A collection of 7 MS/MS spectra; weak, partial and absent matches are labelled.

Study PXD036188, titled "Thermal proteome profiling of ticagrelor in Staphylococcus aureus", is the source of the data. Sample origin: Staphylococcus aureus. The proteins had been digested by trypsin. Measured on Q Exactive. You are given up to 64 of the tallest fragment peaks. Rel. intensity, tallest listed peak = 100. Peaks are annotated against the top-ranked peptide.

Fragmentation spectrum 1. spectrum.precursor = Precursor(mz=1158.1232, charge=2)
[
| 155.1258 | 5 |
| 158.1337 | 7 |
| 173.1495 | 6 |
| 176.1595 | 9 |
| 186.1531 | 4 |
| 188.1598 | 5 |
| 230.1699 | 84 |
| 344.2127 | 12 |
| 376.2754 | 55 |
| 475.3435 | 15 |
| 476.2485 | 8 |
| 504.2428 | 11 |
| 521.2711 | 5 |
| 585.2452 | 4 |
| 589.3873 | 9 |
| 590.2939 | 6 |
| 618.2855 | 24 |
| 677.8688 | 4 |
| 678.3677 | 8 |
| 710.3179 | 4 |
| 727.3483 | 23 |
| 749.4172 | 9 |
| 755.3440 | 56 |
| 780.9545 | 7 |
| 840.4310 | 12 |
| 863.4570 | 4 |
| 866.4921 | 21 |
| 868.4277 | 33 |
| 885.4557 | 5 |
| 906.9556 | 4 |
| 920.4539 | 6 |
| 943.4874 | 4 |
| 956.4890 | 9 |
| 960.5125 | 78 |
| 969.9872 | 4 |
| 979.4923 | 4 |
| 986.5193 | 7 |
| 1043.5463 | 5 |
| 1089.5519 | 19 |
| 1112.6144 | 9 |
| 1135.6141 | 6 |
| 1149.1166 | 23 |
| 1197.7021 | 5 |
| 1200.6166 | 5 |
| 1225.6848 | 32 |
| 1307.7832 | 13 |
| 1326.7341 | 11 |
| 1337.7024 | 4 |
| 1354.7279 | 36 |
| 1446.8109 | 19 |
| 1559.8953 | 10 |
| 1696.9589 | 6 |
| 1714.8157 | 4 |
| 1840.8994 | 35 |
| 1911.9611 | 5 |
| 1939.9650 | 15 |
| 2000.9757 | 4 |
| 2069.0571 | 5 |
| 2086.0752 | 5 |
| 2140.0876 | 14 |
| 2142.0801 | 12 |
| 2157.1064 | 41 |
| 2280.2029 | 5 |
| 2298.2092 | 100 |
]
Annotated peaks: 230.1699 [cleaved tag] | 960.5125 [y6] | 755.3440 [b4] | 376.2754 [y1] | 1354.7279 [b7] | 868.4277 [b5] | 1225.6848 [b6] | 618.2855 [b3] | 727.3483 [a4] | 1149.1166 [precursor-17^2] | 1446.8109 [y8] | 1089.5519 [y7] | 475.3435 [y2] | 344.2127 [b1] | 840.4310 [a5] | 504.2428 [b2] | 1326.7341 [a7] | 1559.8953 [y9] | 589.3873 [y3] | 749.4172 [y4] | 476.2485 [a2] | 678.3677 [b7^2+i] | 1696.9589 [y10] | 590.2939 [a3] | 920.4539 [b11^2] | 1337.7024 [b7-17] | 943.4874 [y6-17] | 585.2452 [PNC(cam)NV internal] | 863.4570 [y5] | 677.8688 [b7^2] | 969.9872 [b12^2]
Peptide: (tmt)-NC(cam)NHIK(tmt)EPNC(cam)NVK(tmt) selected as M+1
ID confidence: 0.99
Other candidates: none
Molecular formula: C89[13C]12H167N26[15N]3O28S2
Protein match: Small ribosomal subunit biogenesis GTPase RsgA (rsgA, P67681)
Protein positions: 249-261
Residues the ladder does not order: none

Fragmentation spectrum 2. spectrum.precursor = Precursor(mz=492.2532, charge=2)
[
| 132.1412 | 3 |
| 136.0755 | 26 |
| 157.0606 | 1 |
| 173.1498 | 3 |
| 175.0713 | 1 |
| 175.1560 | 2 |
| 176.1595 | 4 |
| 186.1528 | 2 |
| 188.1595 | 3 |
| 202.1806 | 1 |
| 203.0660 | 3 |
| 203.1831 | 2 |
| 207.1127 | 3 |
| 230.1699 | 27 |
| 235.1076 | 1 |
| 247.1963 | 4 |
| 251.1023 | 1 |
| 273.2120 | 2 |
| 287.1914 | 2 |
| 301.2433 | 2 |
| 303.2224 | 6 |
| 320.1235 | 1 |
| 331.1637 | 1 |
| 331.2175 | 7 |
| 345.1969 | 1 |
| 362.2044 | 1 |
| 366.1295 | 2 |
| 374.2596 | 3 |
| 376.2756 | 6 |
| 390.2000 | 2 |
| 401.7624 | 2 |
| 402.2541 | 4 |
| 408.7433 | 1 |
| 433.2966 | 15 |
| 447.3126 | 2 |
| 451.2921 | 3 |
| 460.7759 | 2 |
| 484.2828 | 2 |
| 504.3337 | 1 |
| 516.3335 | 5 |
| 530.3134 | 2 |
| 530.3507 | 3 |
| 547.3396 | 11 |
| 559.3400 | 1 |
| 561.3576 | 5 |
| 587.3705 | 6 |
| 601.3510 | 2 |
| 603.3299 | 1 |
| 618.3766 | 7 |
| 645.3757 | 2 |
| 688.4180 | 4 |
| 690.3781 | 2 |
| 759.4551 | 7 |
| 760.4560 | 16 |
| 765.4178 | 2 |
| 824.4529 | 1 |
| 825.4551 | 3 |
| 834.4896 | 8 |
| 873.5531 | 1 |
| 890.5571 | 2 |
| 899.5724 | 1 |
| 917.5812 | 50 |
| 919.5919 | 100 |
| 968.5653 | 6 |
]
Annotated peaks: 230.1699 [cleaved tag] | 136.0755 [imm. Y] | 433.2966 [y2] | 547.3396 [y3] | 618.3766 [y4] | 376.2756 [y1] | 203.0660 [b2] | 530.3134 [y3-17] | 366.1295 [b3] | 601.3510 [y4-17] | 175.0713 [a2]
Peptide: SDYANGK(tmt)
ID confidence: 0.98
Other candidates: none
Molecular formula: C39[13C]4H67N10[15N]O15
Residues the ladder does not order: S1-D2

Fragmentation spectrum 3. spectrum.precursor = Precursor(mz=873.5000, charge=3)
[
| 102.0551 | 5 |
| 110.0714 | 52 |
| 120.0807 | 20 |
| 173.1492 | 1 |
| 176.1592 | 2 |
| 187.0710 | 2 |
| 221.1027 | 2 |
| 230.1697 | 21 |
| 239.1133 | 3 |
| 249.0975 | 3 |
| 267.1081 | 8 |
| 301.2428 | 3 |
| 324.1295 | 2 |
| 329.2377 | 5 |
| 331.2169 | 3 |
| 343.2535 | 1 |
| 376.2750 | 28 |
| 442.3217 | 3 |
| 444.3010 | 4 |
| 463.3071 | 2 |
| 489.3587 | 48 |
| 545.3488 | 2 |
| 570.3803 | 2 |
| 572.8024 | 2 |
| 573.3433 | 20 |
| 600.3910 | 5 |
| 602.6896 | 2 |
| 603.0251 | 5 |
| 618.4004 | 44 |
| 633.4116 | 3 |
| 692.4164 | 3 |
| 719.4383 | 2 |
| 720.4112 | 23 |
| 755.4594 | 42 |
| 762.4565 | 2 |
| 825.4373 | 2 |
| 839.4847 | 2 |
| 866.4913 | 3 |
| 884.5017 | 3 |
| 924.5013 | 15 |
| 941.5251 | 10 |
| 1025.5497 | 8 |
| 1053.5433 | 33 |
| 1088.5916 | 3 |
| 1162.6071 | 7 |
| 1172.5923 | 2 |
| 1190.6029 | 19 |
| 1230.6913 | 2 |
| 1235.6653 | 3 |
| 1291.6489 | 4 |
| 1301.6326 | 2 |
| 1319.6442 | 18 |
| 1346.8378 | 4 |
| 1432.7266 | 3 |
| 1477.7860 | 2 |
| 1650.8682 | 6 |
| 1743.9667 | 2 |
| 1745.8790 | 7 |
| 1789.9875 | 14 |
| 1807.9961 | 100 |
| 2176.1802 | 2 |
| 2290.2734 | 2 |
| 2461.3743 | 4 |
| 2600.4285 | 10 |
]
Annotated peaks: 376.2750 [y1] | 230.1697 [cleaved tag] | 102.0551 [imm. E] | 329.2377 [b1] | 1346.8378 [y8] | 633.4116 [y4] | 301.2428 [a1] | 442.3217 [b2] | 463.3071 [y2] | 570.3803 [b3] | 762.4565 [y5]
Peptide: (tmt)-VLQTEEQ(deam)VDK(tmt)NIEGISK(tmt)
ID confidence: 0.35
Other candidates: (tmt)-VLQTEEQVDK(tmt)N(deam)IEGISK(tmt) (confidence 0.10); (tmt)-VLQTEEQVDK(tmt)NIEGISK(tmt) selected as M+1 (confidence 0.10)

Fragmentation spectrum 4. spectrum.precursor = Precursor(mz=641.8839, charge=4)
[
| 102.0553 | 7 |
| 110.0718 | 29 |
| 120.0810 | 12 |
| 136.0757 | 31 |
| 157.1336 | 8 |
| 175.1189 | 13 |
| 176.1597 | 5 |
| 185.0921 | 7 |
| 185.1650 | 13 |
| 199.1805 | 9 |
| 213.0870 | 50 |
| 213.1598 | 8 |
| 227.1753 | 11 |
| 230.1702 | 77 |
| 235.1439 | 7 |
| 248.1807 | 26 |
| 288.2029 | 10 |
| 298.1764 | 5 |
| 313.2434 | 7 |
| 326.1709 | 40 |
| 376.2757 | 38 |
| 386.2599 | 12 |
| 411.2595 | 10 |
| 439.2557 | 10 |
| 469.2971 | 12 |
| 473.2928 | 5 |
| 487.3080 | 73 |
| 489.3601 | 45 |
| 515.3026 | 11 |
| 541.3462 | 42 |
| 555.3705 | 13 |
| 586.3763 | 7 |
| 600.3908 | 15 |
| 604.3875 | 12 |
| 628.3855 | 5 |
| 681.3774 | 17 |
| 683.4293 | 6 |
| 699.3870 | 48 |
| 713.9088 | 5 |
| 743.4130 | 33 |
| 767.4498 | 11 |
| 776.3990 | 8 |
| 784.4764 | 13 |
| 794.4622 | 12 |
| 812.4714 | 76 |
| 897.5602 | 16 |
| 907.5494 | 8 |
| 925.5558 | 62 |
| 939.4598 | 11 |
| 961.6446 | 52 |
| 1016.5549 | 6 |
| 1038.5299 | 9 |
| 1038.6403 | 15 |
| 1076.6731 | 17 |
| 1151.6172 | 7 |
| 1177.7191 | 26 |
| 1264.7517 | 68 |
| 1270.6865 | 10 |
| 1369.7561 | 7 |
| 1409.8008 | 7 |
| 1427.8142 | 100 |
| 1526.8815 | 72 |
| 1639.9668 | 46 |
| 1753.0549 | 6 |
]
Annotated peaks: 1427.8142 [y8] | 230.1702 [cleaved tag] | 812.4714 [b5] | 487.3080 [b2] | 1526.8815 [y9] | 1264.7517 [y7] | 925.5558 [b6] | 961.6446 [y4] | 213.0870 [PD internal] | 699.3870 [b4] | 1639.9668 [y10] | 489.3601 [y2] | 326.1709 [PDL internal] | 376.2757 [y1] | 136.0757 [imm. Y] | 1177.7191 [y6] | 681.3774 [b4-18] | 1076.6731 [y5] | 897.5602 [a6] | 1038.6403 [b7] | 784.4764 [a5] | 185.1650 [IV-28 internal] | 604.3875 [y3] | 469.2971 [b2-18] | 794.4622 [b5-18] | 227.1753 [LI internal] | 439.2557 [PDLI internal] | 199.1805 [LI-28 internal] | 213.1598 [IV internal] | 907.5494 [b6-18] | 185.0921 [PD-28 internal] | 1409.8008 [y8-18] | 586.3763 [y3-18] | 102.0553 [a1] | 683.4293 [K(tmt)PDL internal] | 1753.0549 [y11] | 473.2928 [DK(tmt) internal]
Peptide: EK(tmt)PDLIIVYSTDK(tmt)DIK(tmt)
ID confidence: 0.99
Other candidates: none
Molecular formula: C109[13C]12H201N22[15N]3O34
Residues the ladder does not order: E1-K2, P3-D4

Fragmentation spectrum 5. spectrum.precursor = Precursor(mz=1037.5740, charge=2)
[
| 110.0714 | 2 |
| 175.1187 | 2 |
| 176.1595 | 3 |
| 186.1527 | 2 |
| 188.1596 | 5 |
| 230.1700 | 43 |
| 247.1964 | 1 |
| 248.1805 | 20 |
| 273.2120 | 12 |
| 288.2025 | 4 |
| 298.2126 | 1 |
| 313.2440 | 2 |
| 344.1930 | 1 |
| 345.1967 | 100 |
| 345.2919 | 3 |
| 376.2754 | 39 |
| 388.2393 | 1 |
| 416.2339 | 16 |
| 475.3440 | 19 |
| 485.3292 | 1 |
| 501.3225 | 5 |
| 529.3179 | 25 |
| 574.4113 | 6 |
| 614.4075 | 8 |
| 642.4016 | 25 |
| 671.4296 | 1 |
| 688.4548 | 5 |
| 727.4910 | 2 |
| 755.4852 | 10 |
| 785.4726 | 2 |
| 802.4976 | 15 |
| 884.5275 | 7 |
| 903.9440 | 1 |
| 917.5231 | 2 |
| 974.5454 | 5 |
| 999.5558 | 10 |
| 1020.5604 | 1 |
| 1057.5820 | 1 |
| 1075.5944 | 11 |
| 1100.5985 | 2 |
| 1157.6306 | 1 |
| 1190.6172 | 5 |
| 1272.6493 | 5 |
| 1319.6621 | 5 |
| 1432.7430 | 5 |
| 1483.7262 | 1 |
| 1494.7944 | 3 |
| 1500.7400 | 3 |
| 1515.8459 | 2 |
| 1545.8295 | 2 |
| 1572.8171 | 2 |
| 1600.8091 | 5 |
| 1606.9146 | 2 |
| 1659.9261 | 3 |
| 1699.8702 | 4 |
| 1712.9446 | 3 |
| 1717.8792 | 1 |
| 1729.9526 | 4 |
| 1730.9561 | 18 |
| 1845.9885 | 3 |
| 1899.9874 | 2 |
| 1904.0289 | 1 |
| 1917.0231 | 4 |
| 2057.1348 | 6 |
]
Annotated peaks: 345.1967 [b1] | 230.1700 [cleaved tag] | 376.2754 [y1] | 642.4016 [b4] | 529.3179 [b3] | 475.3440 [y2] | 416.2339 [b2] | 802.4976 [y5] | 1075.5944 [y8] | 999.5558 [b7] | 755.4852 [b5] | 614.4075 [a4] | 884.5275 [b6] | 574.4113 [y3] | 688.4548 [y4] | 1190.6172 [y9] | 1272.6493 [b10] | 1319.6621 [y10] | 974.5454 [y7] | 1432.7430 [y11] | 501.3225 [a3] | 1729.9526 [y14] | 1500.7400 [b12] | 785.4726 [y5-17] | 1100.5985 [b8] | 1545.8295 [y12] | 917.5231 [y6] | 727.4910 [a5] | 298.2126 [ALI internal] | 1057.5820 [y8-18] | 388.2393 [a2] | 671.4296 [y4-17] | 1157.6306 [b9]
Peptide: (tmt)-N(deam)ALIIEDTGDNNVVK(tmt)
ID confidence: 0.99
Other candidates: none
Molecular formula: C84[13C]8H154N20[15N]2O31
Protein match: Transcription elongation factor GreA (greA, P64283)
Protein positions: 74-88
Residues the ladder does not order: none

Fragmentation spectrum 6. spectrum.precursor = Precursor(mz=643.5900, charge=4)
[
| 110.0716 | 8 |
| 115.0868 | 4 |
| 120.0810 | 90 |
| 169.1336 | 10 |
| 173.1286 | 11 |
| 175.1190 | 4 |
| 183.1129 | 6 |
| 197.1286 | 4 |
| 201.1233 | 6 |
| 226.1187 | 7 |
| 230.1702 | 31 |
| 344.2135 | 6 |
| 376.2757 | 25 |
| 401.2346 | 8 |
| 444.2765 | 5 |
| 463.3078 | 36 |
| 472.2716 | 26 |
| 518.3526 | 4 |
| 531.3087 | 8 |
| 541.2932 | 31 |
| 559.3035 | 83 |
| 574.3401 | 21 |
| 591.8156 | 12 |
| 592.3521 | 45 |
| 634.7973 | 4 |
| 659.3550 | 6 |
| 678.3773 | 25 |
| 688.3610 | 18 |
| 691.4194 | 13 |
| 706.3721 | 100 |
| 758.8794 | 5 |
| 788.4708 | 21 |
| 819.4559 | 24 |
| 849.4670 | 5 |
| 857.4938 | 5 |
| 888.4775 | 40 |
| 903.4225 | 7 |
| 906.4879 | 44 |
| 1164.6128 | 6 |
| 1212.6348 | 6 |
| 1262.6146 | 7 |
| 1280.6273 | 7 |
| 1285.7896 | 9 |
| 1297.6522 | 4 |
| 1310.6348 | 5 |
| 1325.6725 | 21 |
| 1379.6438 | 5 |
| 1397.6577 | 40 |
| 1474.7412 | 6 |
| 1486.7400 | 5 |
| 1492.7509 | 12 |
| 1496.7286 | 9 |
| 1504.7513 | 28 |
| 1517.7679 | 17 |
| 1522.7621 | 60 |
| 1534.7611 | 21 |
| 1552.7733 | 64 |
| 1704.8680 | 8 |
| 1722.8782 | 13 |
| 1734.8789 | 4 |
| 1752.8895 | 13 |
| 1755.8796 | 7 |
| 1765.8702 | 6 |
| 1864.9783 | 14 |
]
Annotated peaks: 706.3721 [b5] | 120.0810 [imm. F] | 559.3035 [b4] | 1552.7733 [y12] | 592.3521 [y3] | 906.4879 [b7] | 1397.6577 [b11] | 888.4775 [b7-18] | 463.3078 [y2] | 230.1702 [cleaved tag] | 541.2932 [b4-18] | 472.2716 [b3] | 678.3773 [a5] | 376.2757 [y1] | 819.4559 [b6] | 1534.7611 [y12-18] | 574.3401 [y3-18] | 788.4708 [y5] | 688.3610 [b5-18] | 691.4194 [y4] | 1752.8895 [y14] | 173.1286 [IS-28 internal] | 169.1336 [PV-28 internal] | 1496.7286 [b12] | 401.2346 [b2] | 531.3087 [a4] | 226.1187 [PQ internal] | 1765.8702 [b15-18] | 201.1233 [IS internal] | 344.2135 [b1] | 183.1129 [IS-18 internal] | 444.2765 [a3] | 1379.6438 [b11-18] | 1310.6348 [y10-17] | 857.4938 [y6-18] | 197.1286 [PV internal] | 1734.8789 [y14-18]
Peptide: (tmt)-NGASFISIPQDVISSPVESK(tmt) + a calcium ion in place of two protons (+37.947 Da) (site open)
ID confidence: 0.90
Other candidates: none

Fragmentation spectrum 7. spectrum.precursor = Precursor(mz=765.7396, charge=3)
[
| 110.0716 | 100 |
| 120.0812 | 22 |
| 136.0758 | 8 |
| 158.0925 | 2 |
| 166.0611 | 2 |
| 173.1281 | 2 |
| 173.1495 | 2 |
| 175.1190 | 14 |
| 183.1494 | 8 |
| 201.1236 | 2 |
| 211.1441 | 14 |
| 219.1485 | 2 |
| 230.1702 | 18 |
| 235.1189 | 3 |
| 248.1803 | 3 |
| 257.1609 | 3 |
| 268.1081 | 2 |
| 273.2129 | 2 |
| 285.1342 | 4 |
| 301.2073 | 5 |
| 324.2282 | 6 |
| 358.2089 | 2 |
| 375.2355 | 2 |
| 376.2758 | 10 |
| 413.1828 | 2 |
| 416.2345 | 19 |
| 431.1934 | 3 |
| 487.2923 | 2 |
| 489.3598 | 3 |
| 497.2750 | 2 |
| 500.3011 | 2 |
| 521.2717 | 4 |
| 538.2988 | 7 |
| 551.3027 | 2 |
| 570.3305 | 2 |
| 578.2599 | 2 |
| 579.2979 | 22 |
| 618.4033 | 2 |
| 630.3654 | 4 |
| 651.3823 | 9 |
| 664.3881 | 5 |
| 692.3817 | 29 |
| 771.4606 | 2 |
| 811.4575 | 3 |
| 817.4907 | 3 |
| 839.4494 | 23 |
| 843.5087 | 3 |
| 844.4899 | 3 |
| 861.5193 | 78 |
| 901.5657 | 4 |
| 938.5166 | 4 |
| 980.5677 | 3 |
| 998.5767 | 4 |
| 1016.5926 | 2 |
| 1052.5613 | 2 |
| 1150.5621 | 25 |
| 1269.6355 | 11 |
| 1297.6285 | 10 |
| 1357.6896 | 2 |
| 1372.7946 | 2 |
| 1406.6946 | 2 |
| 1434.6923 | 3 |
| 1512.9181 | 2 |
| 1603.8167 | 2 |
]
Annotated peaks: 110.0716 [imm. H] | 861.5193 [y7] | 692.3817 [b4] | 1150.5621 [b8] | 839.4494 [b5] | 579.2979 [b3] | 120.0812 [imm. F] | 416.2345 [b2] | 230.1702 [cleaved tag] | 175.1190 [y1] | 211.1441 [PL internal] | 1269.6355 [a9] | 1297.6285 [b9] | 651.3823 [y5] | 136.0758 [imm. Y] | 183.1494 [PL-28 internal] | 538.2988 [y4] | 324.2282 [PLI internal] | 664.3881 [a4] | 301.2073 [b1] | 285.1342 [FH internal] | 998.5767 [y8] | 938.5166 [b6] | 521.2717 [y4-17] | 980.5677 [y8-18] | 811.4575 [a5] | 1434.6923 [b10] | 257.1609 [y2-17] | 844.4899 [y7-17] | 843.5087 [y7-18] | 235.1189 [HP internal] | 375.2355 [y3] | 273.2129 [a1] | 173.1281 [TV-28 internal] | 158.0925 [y1-17] | 551.3027 [a3] | 358.2089 [y3-17] | 1357.6896 [y11] | 1406.6946 [a10] | 487.2923 [PLIY internal] | 1603.8167 [y13] | 201.1236 [TV internal]
Peptide: (tmt)-ADYIFVDD(-h2o)FHPLIYTVR
ID confidence: 0.45
Other candidates: (tmt)-ADYIFVD(-h2o)DFHPLIYTVR (confidence 0.40)
Positional isomers that this scan does not fully resolve.